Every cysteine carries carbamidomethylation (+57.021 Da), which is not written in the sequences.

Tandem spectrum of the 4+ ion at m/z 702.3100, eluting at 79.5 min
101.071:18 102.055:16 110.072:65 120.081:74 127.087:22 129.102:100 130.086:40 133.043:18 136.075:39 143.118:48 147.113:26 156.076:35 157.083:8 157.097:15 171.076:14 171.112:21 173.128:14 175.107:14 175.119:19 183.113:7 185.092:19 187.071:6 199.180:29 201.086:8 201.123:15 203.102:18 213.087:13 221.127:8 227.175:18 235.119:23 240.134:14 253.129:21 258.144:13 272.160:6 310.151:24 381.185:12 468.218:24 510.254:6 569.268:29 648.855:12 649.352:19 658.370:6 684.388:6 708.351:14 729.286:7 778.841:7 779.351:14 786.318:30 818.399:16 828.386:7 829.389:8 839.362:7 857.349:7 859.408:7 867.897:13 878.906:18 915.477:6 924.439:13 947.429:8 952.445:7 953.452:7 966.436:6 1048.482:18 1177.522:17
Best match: GLTEGLHGFHVHEFGDN[+0.9840]TAGCTSAGPH
Assignment confidence: 0.80
Could also be: GLTEGLHGFHVHEFGDNTAGCTSAGPH as its M+1 isotope (0.10)
The 1 Da shift has two readings: isotope or deamidation.
From protein: Superoxide dismutase [Cu-Zn] (SOD1, P00441); Neutral mass: 2805.211 Da
Fragment matches (best match):
| m/z | ion |
|---|---|
| 120.081 | F immonium |
| 110.072 | H immonium |
| 143.118 | a2 |
| 156.076 | y1 |
| 786.318 | y8 |
| 569.268 | y6 |
| 468.218 | y5 |
| 310.151 | y3 |
| 235.119 | y2-H2O |
| 253.129 | y2 |
| 171.112 | b2 |
| 133.043 | C(cam) immonium |
| 102.055 | E immonium |
| 381.185 | y4 |
| 857.349 | y9 |
| 272.160 | b3 |
| 966.436 | b18-H2O(2+) |

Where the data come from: This one is from Homo sapiens. Sample details: material: peripheral blood mononuclear cells; treatment: untreated control; extract: cytoplasmic proteins; method: LC-MS/MS, Q Exactive. Method used for fragmentation: HCD.